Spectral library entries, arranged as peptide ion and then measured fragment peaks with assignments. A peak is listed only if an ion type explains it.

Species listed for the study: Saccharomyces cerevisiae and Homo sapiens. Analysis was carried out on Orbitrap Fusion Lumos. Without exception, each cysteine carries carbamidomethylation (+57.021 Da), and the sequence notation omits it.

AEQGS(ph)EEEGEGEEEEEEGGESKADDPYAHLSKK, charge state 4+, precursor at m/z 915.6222
173.093 18 a2
187.072 41 int. EG
201.088 18 b2
216.135 12 int. SK
241.083 32 int. EE-H2O
259.093 37 int. EE
298.104 16 int. EEG-H2O
316.115 16 int. EEG
329.147 11 b3
362.241 20 y3
388.136 12 int. EEE
472.273 45 y8++
475.326 15 y4
584.234 17 b6-H3PO4
612.385 22 y5
683.421 21 y6
713.276 20 b7-H3PO4
730.382 11 y13++
842.318 21 b8-H3PO4
846.485 11 y7
851.925 43 y16++
943.539 100 y8
971.963 12 y18-H2O++
980.969 27 y18++
981.470 39 y18++ isotope
1028.385 14 b10-H3PO4
1045.490 27 y19++
1058.566 19 y9
1101.009 12 y20-H2O++
1110.011 23 y20++
1165.527 12 y21-H2O++
1173.594 13 y10
1174.542 19 y21++
1244.629 24 y11
1267.564 19 y23++
Reliability: confident

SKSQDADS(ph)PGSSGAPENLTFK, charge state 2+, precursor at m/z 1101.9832
216.098 11 int. SQ
216.135 21 b2
294.182 26 y2
331.126 12 int. SQD
341.147 26 int. PEN
395.230 39 y3
431.227 10 b4
454.233 10 int. PENL
508.315 15 y4
546.254 31 b5
617.290 12 b6
622.358 22 y5
732.318 26 b7
801.340 33 b8-H3PO4
831.435 11 y7-NH3
848.453 96 y7
976.511 23 y9
1052.995 69 prec-H3PO4++
1053.497 100 prec-H3PO4++ isotope
1063.544 27 y10
1150.577 20 y11
1207.597 14 y12
1257.538 28 b14-H3PO4
1286.637 12 y13-H2O
1304.650 69 y13
1355.518 12 b14
1373.671 14 y14-H3PO4
1374.675 15 y14-H3PO4 isotope
1471.661 12 y14
1488.700 21 y15-H3PO4
1559.741 12 y16-H3PO4
Reliability: confident